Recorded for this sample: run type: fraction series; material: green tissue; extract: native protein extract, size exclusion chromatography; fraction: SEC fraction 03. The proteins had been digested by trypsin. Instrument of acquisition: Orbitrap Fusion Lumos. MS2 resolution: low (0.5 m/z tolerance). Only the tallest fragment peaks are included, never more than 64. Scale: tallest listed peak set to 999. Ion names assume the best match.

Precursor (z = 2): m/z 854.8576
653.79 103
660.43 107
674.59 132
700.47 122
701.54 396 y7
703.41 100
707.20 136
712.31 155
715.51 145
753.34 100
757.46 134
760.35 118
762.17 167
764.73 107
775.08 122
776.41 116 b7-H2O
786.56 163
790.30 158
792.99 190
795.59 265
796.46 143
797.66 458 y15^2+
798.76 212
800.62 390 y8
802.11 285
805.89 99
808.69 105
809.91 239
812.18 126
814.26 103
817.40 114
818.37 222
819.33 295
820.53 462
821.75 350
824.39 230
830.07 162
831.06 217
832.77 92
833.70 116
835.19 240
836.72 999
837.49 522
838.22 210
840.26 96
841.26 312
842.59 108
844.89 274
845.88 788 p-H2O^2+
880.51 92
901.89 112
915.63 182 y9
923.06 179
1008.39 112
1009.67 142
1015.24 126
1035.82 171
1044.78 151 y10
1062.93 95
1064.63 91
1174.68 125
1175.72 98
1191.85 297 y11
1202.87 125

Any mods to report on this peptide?
The answer is no.

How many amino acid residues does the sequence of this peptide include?
Length: 16 residues.

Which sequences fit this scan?
DATDDFEDVGHSSSAR - 99%